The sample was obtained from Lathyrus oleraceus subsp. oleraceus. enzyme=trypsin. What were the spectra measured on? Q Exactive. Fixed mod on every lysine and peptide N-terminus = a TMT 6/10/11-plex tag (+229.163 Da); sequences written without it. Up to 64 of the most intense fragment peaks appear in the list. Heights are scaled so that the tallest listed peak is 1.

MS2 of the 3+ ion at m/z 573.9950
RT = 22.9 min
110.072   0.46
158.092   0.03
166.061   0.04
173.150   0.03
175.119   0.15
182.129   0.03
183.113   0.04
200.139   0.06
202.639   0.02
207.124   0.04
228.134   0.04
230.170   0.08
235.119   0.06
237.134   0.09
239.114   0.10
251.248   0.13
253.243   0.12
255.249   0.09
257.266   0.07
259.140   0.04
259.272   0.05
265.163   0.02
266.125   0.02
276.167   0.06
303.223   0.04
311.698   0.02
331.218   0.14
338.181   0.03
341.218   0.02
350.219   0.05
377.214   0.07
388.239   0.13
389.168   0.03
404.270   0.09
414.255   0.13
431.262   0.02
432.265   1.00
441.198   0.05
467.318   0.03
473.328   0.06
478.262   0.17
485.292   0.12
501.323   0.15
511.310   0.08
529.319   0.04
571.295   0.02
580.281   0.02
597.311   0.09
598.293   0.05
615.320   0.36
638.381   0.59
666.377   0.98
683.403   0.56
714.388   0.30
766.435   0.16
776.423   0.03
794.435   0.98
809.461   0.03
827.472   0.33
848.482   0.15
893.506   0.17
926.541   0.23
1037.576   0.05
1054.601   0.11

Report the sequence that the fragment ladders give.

The precursor m/z of 573.9950 at charge 3+ translates to a neutral mass of 1718.963 Da.

y ladder, starting at 19.018 for water plus a proton, read from the C-terminus:
y1 175.119: +156.101 = R
y2 276.167: +101.048 = T
y3 377.214: +101.047 = T
y4 478.262: +101.048 = T
y5 615.320: +137.058 = H
y6 714.388: +99.068 = V
y7 827.472: +113.084 = L/I
y8 926.541: +99.069 = V
y9 1054.601: +128.060 = Q
Gap from the last y ion to MH+: 665.37 = an unresolved gap

b-ion ladder, read starting at the N-terminus, from a single proton (1.007):
b1 331.218: +330.211 = T with the terminal +229.16
b2 432.265: +101.047 = T
b3 529.319: +97.054 = P
b4 666.377: +137.058 = H
b5 794.435: +128.058 = Q
b6 893.506: +99.071 = V

We match the spectrum to TTPHQVLVHTTTR, calculated mass 1718.963 Da. These steps cannot tell L from I.

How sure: 0.99
Identified fragments:
* 110.07 = imm(H)
* 158.09 = y1-NH3
* 175.12 = y1
* 200.14 = int. QV-CO
* 207.12 = int. PH-CO
* 228.13 = int. QV
* 230.17 = whole tag
* 235.12 = int. PH
* 237.13 = int. VH
* 239.11 = int. HT
* 259.14 = y2-NH3
* 266.13 = int. HQ
* 276.17 = y2
* 303.22 = a1
* 331.22 = b1
* 338.18 = int. VHT
* 341.22 = int. QVL
* 350.22 = int. LVH
* 377.21 = y3
* 404.27 = a2
* 414.26 = b2-H2O
* 432.27 = b2
* 478.26 = y4
* 501.32 = a3
* 511.31 = b3-H2O
* 529.32 = b3
* 597.31 = y5-H2O
* 598.29 = y5-NH3
* 615.32 = y5
* 638.38 = a4
* 666.38 = b4
* 714.39 = y6
* 766.44 = a5
* 776.42 = b5-H2O
* 794.44 = b5
* 809.46 = y7-H2O
* 827.47 = y7
* 893.51 = b6
* 926.54 = y8
* 1037.58 = y9-NH3
* 1054.60 = y9